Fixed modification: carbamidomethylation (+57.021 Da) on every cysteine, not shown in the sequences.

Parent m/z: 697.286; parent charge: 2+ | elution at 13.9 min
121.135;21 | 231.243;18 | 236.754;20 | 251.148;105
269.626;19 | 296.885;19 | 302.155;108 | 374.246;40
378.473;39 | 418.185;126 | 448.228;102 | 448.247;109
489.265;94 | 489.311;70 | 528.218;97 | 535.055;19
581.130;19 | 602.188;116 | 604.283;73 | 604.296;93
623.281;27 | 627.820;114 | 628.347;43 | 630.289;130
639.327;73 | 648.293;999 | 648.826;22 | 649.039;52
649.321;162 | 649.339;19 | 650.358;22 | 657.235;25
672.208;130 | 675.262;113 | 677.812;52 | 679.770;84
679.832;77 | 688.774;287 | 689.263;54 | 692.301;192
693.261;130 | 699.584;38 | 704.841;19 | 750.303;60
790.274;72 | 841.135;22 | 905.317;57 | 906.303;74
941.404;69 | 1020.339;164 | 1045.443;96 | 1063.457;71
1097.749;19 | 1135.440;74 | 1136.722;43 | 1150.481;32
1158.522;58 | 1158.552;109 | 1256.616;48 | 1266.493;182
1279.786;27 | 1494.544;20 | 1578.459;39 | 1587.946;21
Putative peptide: EKT[Phospho]S[Phospho]LADDNLK
Probability correct: 90%
Could also be: none
Calculated mass: 1392.5575 Da; Intensity explained: 36%; Cleavages seen: 3 of 10; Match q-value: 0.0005; Protein: Dystonin (DST, Q03001); Organism: Homo sapiens; Residues whose order the peaks leave open: E1-A6, N9-K11
Ions assigned: 374.246 is y3, 489.265 is y4, 604.296 is y5, 648.293 is p-H3PO4(2+), 688.774 is p-NH3(2+), 692.301 is b6-H3PO4, 790.274 is b6, 905.317 is b7, 1020.339 is b8

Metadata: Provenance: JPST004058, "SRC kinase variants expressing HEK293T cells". The sample analysed here came from Homo sapiens. Conditions of this sample: strain: HEK293T; material: cell lysate; extract: TiO2 phosphopeptide enrichment. The proteins had been digested by trypsin.